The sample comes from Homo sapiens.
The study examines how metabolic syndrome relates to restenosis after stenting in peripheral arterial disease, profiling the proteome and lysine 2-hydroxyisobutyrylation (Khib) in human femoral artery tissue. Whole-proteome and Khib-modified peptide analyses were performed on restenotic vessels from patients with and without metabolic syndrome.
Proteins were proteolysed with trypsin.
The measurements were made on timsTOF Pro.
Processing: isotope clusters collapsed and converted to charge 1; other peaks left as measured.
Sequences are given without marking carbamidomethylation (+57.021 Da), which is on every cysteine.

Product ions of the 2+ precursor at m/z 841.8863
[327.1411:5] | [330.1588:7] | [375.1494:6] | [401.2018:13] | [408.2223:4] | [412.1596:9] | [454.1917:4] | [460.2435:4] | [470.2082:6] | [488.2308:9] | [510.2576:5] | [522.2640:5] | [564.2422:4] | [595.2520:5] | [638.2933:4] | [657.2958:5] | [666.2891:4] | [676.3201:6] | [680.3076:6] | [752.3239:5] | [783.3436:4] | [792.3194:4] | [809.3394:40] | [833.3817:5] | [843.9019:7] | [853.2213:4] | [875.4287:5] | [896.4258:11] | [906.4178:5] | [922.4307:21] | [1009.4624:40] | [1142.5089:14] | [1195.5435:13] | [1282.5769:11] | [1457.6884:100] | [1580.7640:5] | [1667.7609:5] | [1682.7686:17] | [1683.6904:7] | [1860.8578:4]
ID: LTDASWSIGDDNFNK - 0.99
Molecular formula: C73H107N19O27
Error: -0.2 ppm
Matched intensity: 45%
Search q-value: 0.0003
Protein: Collagen alpha-1(XII) chain (COL12A1, Q99715)
Location: 2327-2341
Precursor neutral mass: 1681.758 Da
Order not shown by the fragments: L1-A4, F13-K15
What each peak is:
y7 809.3394
y9 1009.4624
y8 922.4307
precursor 1682.7686
b4 401.2018
y10 1195.5435
y11 1282.5769
b5 488.2308
internal TDAS 375.1494
precursor-NH3^2+ 833.3817
y6 752.3239
y4 522.2640
y7-NH3 792.3194
a5 460.2435
y3 408.2223